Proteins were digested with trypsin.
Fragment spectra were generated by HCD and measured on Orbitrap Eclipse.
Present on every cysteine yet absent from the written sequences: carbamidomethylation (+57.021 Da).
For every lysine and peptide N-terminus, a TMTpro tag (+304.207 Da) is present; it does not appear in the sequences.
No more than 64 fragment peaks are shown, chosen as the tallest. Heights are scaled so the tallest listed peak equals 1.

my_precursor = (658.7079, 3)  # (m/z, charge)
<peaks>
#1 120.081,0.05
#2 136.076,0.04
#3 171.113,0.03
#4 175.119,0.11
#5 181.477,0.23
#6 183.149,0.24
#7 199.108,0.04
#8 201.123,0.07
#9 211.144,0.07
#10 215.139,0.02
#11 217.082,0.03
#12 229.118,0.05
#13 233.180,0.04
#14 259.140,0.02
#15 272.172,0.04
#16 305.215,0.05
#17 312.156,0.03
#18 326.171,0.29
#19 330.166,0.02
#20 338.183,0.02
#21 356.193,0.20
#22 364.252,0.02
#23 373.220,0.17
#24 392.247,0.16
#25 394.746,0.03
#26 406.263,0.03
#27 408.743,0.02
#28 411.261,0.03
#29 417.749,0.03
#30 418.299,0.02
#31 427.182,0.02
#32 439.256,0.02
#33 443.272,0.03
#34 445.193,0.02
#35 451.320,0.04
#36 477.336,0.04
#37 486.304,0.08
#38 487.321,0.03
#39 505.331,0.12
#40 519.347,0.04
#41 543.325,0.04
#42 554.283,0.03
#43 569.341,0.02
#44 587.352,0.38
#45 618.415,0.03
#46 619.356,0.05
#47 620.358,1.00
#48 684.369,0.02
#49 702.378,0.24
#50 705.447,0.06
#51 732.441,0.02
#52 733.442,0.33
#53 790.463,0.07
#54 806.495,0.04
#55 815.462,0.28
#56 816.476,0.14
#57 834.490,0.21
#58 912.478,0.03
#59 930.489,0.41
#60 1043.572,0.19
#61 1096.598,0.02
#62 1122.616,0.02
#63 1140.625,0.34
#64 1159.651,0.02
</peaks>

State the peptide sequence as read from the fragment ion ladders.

Given a precursor m/z of 658.7079 and a charge of 3+, the neutral mass equals 1973.102 Da.

In the y series, reading runs from the C-terminus and begins at water plus a proton (19.018):
y1 175.119: +156.101 = R
y3 373.220: +198.101 = a gap that may be P + T (this step gives no order)
y4 486.304: +113.084 = L/I
y5 587.352: +101.048 = T
y6 702.378: +115.026 = D
y7 815.462: +113.084 = L/I
y8 930.489: +115.027 = D
y9 1043.572: +113.083 = L/I
y10 1140.625: +97.053 = P
From the last y ion to the whole peptide (MH+): 833.48 = an unread stretch

The b-ion series, read from the N-terminus, with a start of 1.007 (one proton):
b1 392.247: +391.240 = S with the terminal +304.21
b2 505.331: +113.084 = L/I
b3 620.358: +115.027 = D
b4 733.442: +113.084 = L/I
b5 834.490: +101.048 = T
b? 1159.651: +325.161 = an unread stretch

Result: SLDLTPLDLDTL(198.101 Da)R, incomplete where a mass is shown. Each L may be isoleucine.

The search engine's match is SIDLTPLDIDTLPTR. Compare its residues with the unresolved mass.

198.101: PT, 198.100 by calculation
Its calculated mass is 1973.101 Da, and the precursor gives 1973.102.

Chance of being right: 0.99
Fragment ions: 175.119 = y1, 373.220 = y3, 486.304 = y4, 587.352 = y5, 702.378 = y6, 815.462 = y7, 930.489 = y8, 1043.572 = y9, 1140.625 = y10, 392.247 = b1, 505.331 = b2, 620.358 = b3, 733.442 = b4, 834.490 = b5, 1159.651 = b8, 259.140 = y2-17, 356.193 = y3-17, 569.341 = y5-18, 684.369 = y6-18, 912.478 = y8-18, 1122.616 = y10-18, 487.321 = b2-18, 816.476 = b5-18, 364.252 = a1, 477.336 = a2, 705.447 = a4, 806.495 = a5, 171.113 = internal TP-28, 183.149 = internal PL-28, 199.108 = internal TP, 201.123 = internal ID-28, 211.144 = internal PL, 215.139 = internal LT, 217.082 = internal DT, 229.118 = internal ID, 312.156 = internal DLT-18, 326.171 = internal PLD, 330.166 = internal DLT, 439.256 = internal PLDI, 445.193 = internal DIDT, 554.283 = internal PLDID, 305.215 = cleaved tag